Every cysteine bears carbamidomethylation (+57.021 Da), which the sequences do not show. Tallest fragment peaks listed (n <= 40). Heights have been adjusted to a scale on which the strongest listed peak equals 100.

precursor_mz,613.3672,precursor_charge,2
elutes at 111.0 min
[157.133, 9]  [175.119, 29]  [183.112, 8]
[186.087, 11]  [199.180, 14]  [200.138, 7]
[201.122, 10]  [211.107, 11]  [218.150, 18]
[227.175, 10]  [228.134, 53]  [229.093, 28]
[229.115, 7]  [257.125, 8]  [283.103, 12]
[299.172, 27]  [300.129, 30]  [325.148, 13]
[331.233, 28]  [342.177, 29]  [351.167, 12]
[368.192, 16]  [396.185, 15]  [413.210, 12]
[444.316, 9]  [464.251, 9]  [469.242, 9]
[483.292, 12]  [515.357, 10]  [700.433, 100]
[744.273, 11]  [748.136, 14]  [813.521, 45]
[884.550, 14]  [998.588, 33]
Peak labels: 218.150 -> y_2; 331.233 -> y_3; 444.316 -> y_4; 515.357 -> y_5; 700.433 -> y_7; 813.521 -> y_8; 884.550 -> y_9; 998.588 -> y_10; 228.134 -> b_2; 342.177 -> b_3; 413.210 -> b_4; 201.122 -> y_2-17; 211.107 -> b_2-17; 325.148 -> b_3-17; 396.185 -> b_4-17; 200.138 -> a_2; 186.087 -> int NA; 199.180 -> int LL-28; 227.175 -> int LL; 229.093 -> int NN; 257.125 -> int GQA; 299.172 -> int NAI; 300.129 -> int NNA
What it could be: {"INNAIGQALLAK": "45%", "INNALGQALLAK": "45%"}
The I/L forms fit the peaks equally well.
Measured neutral mass: 1224.720 Da

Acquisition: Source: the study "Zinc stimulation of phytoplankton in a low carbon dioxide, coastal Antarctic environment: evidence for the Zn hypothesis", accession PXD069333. Shipboard incubation experiments with natural coastal Antarctic phytoplankton communities tested whether zinc, iron and vitamin B12 limit growth. Seawater was amended with iron, zinc, B12, combinations, or the iron chelator desferrioxamine B, and the biomass was analysed by metaproteomics to detect zinc and iron stress proteins. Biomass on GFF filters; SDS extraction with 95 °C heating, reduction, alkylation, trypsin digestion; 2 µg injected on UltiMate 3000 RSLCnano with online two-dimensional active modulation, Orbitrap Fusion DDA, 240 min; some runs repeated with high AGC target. The proteins had been digested by trypsin. Instrument = Orbitrap Fusion.